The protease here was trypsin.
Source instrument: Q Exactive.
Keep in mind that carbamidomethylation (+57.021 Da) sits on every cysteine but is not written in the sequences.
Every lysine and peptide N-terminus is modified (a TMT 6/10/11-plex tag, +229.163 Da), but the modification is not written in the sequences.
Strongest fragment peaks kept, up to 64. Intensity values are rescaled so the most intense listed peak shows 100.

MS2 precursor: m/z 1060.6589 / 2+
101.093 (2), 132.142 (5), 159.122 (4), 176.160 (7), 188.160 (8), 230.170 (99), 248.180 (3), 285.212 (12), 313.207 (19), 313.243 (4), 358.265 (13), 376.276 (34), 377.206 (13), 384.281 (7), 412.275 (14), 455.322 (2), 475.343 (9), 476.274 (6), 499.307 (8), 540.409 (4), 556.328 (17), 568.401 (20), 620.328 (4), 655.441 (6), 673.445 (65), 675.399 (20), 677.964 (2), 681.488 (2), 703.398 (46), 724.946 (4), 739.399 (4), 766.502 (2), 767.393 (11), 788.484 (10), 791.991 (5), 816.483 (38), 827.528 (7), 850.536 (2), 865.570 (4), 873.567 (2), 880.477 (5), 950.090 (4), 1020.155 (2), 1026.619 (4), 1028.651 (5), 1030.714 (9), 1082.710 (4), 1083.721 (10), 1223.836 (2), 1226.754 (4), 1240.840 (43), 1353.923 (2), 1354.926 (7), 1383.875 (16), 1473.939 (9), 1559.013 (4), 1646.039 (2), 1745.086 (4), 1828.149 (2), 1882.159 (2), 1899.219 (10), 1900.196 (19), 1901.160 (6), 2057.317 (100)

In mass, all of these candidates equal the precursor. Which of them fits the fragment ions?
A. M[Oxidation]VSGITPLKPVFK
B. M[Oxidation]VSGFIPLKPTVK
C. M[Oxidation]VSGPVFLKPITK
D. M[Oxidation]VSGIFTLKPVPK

Answer: B (M[Oxidation]VSGFIPLKPTVK). Matching the b and y ions to the spectrum gives 4 for A, 10 for B, 4 for C and 6 for D.

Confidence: firm
Peak identities: intact tag 230.170 | y1-H2O 358.265 | y1 376.276 | b1 377.206 | b2-CH4SO 412.275 | y2 475.343 | b2 476.274 | b3-CH4SO 499.307 | b4-CH4SO 556.328 | internal-PLK 568.401 | b4 620.328 | y4 673.445 | internal-IPLK 681.488 | b5-CH4SO 703.398 | a5 739.399 | internal-PLKPT 766.502 | b5 767.393 | b6-CH4SO 816.483 | internal-PLKPTV 865.570 | b6 880.477 | b8-CH4SO 1026.619 | y7 1240.840 | y8 1353.923 | b9-CH4SO 1383.875